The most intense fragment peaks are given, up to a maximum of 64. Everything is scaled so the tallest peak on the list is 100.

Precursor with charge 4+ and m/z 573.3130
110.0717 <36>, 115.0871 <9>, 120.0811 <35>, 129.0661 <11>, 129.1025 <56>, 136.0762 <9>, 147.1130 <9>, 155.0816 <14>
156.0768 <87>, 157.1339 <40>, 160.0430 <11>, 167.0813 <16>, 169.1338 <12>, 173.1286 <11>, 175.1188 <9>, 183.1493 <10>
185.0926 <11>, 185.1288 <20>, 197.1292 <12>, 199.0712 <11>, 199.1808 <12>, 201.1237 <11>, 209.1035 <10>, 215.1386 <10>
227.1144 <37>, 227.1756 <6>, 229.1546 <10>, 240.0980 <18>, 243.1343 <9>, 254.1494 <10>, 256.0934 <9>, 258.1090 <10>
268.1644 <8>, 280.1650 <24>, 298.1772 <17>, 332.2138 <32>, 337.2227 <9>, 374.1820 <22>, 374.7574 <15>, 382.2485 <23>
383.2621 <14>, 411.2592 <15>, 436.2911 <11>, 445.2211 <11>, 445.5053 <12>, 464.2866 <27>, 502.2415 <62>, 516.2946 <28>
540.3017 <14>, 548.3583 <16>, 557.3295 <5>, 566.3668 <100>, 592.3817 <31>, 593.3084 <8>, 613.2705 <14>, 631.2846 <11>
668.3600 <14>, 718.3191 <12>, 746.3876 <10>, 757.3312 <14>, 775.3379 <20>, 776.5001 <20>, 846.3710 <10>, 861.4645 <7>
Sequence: ALKPVGPLPSLLEQAGSEGAFAH picked at isotope +1
Estimated probability: 90%
PTMs: none; Molecular formula: C104H165N27O31; Intensity explained: 75%; Bond coverage: 13 of 22; Source protein: Uncharacterized protein C11orf42 (C11orf42, Q8N5U0); Residues: 73-95; Taxon: Homo sapiens; Neutral mass: 2289.223 Da (M+1 peak)
Fragment annotation:
H immonium: 110.0717
F immonium: 120.0811
int. AG: 129.0661
int. GP: 155.0816
y1: 156.0768
a2: 157.1339
int. PS-H2O: 167.0813
int. SL-CO: 173.1286
int. PS: 185.0926
b2: 185.1288
b4-NH3^2: 197.1292
int. LL-CO: 199.1808
int. SL: 201.1237
y2-H2O: 209.1035
int. LE-CO: 215.1386
y2: 227.1144
int. LL: 227.1756
int. EQ-H2O: 240.0980
int. LE: 243.1343
int. PVG: 254.1494
int. EQ: 258.1090
int. GPL: 268.1644
int. LPS-H2O: 280.1650
int. LPS: 298.1772
b7^2: 332.2138
y3: 374.1820
int. KPVG: 382.2485
int. LPSL: 411.2592
y4: 445.2211
int. PVGPL: 464.2866
y5: 502.2415
int. PSLLE: 540.3017
b6-H2O: 548.3583
b6: 566.3668
y6-H2O: 613.2705
y6: 631.2846
int. PSLLEQ: 668.3600
y7: 718.3191
y8-H2O: 757.3312
y8: 775.3379
b8: 776.5001
y9: 846.3710

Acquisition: Sampled organism(s): Homo sapiens. Fragmentation technique: HCD.